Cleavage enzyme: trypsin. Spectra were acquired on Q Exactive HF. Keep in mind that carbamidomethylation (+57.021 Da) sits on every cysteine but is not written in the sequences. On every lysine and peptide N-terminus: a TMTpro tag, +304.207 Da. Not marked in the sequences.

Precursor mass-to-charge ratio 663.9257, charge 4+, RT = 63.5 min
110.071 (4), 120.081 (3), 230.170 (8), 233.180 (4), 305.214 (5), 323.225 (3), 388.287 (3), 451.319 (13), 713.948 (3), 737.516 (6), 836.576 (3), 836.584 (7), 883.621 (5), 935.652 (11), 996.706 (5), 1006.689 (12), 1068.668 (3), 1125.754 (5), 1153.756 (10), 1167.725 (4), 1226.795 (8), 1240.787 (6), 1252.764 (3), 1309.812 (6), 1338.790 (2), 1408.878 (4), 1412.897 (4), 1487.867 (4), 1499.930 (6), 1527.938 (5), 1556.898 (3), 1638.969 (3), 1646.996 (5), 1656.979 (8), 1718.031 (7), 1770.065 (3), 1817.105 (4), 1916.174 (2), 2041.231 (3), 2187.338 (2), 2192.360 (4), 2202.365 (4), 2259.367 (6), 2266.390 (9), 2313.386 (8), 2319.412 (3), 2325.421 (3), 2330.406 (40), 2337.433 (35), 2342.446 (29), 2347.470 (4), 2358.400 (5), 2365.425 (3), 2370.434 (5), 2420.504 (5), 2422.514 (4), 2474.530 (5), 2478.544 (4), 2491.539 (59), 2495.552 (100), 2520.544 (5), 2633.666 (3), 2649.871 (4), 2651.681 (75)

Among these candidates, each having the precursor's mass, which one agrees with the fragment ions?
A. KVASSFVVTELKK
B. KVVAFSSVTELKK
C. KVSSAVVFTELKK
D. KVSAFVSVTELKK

B, namely KVVAFSSVTELKK. In terms of matched b and y ions, the counts are 14 for A, 22 for B, 14 for C and 16 for D.

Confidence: very strong
Fragment assignments: 451.319 is y1 | 883.621 is y2 | 996.706 is y3 | 1125.754 is y4 | 1226.795 is y5 | 1412.897 is y7 | 1499.930 is y8 | 1646.996 is y9 | 1718.031 is y10 | 1817.105 is y11 | 1916.174 is y12 | 737.516 is b1 | 836.584 is b2 | 935.652 is b3 | 1006.689 is b4 | 1153.756 is b5 | 1240.787 is b6 | 713.948 is b8++ | 1527.938 is b9 | 1656.979 is b10 | 1770.065 is b11 | 2202.365 is b12 | 1309.812 is b7-H2O | 1408.878 is b8-H2O | 1638.969 is b10-H2O | 120.081 is F immonium | 305.214 is whole tag